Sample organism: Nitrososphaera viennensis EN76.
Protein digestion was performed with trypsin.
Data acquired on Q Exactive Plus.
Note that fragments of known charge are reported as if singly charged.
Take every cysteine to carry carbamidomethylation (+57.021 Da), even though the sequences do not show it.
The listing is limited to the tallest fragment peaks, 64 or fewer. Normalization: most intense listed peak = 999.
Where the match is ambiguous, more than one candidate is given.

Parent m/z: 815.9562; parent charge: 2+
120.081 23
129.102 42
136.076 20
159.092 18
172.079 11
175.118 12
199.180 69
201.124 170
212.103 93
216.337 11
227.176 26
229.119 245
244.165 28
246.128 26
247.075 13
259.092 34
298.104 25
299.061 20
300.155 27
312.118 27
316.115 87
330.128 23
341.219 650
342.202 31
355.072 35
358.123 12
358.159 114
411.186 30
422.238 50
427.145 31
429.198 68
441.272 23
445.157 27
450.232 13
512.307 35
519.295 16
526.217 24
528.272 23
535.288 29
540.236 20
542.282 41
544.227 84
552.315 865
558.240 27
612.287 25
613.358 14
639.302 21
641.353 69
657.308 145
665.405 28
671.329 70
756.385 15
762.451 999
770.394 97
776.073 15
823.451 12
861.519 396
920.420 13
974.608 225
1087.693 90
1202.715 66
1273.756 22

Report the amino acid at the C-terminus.
Lysine (K).

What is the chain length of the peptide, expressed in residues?
15 residues.

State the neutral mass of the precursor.
Taking the proton mass 1.00728 off the m/z and then multiplying by 2 gives 1629.898 Da.

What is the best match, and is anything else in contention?
VEEADLLVPIPNPPK (almost certain, 99%)

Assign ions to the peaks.
129.102 y1-H2O | 199.180 internal-LL-CO | 201.124 a2 | 212.103 internal-PN | 227.176 internal-LL | 229.119 b2 | 244.165 y2 | 259.092 internal-EE | 298.104 internal-EAD-H2O | 300.155 internal-ADL | 312.118 internal-EEA-H2O | 316.115 internal-EAD | 330.128 internal-EEA | 341.219 y3 | 342.202 internal-DLL | 358.159 b3 | 411.186 b4-H2O | 422.238 internal-PIPN | 429.198 b4 | 441.272 internal-DLLV | 445.157 internal-EEAD | 519.295 internal-PIPNP | 526.217 b5-H2O | 535.288 y5-NH3 | 544.227 b5 | 552.315 y5 | 639.302 b6-H2O | 657.308 b6 | 665.405 y6 | 762.451 y7 | 770.394 b7 | 861.519 y8 | 974.608 y9 | 1087.693 y10 | 1202.715 y11 | 1273.756 y12

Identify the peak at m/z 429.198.
For m/z 429.198, the assignment is b4: the first 4 residues (VEEA), charge 1+.

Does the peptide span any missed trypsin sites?
Missed cleavages: none.

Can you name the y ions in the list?
y2, y3, y5, y6, y7, y8, y9, y10, y11 and y12.

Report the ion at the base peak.
The peak at m/z 762.451 is assigned to y7, which represents the last 7 residues (PIPNPPK), charge 1+.